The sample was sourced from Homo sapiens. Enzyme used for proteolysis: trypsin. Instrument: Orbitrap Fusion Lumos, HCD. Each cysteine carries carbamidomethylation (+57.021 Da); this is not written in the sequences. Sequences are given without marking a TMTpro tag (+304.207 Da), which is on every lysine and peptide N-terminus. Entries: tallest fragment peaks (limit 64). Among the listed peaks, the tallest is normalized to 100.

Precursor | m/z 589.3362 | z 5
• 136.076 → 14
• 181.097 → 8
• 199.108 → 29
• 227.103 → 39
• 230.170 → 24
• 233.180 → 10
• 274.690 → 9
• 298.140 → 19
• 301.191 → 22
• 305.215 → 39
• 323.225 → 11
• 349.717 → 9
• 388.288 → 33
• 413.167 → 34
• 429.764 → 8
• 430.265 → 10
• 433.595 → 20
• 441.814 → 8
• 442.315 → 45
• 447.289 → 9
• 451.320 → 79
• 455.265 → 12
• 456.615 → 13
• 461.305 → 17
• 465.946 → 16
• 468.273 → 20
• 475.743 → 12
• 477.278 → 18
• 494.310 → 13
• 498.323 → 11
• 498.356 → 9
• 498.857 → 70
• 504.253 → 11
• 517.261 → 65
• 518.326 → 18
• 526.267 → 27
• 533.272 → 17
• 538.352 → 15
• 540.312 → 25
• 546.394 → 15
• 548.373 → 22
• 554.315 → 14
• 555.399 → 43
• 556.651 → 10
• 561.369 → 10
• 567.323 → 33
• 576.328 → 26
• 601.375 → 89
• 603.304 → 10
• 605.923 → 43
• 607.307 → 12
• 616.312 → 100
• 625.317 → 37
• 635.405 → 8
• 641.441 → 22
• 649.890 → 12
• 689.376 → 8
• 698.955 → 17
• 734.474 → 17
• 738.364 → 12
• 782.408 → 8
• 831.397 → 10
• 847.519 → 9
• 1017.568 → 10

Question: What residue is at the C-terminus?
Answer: Lysine, K.

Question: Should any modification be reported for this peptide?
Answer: Yes. The peptide carries the following: phosphorylation on S3.

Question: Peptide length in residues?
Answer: Residue count: 19.

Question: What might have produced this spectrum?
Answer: RAS[+79.9663]PPGTPTPEADATLLKK, 99%

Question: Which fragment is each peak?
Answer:
ion	m/z
int TP-18	181.097
int TP	199.108
int PE	227.103
int PEA	298.140
b3-98^2+	301.191
tag ion	305.215
b4-98^2+	349.717
int PEAD	413.167
y2^2+	442.315
y1	451.320
b6^2+	475.743
b7-98^2+	477.278
y3^2+	498.857
b7-18^2+	517.261
b7^2+	526.267
int LK	546.394
y4^2+	555.399
b9-98^2+	576.328
b3-98	601.375
y5^2+	605.923
b9-18^2+	616.312
b9^2+	625.317
y6^2+	641.441
b11-98^2+	689.376
y7^2+	698.955
y8^2+	734.474
b11^2+	738.364
b13-98^2+	782.408
b13^2+	831.397
y10^2+	847.519

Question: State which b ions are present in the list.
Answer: b6, b7, b9, b11 and b13.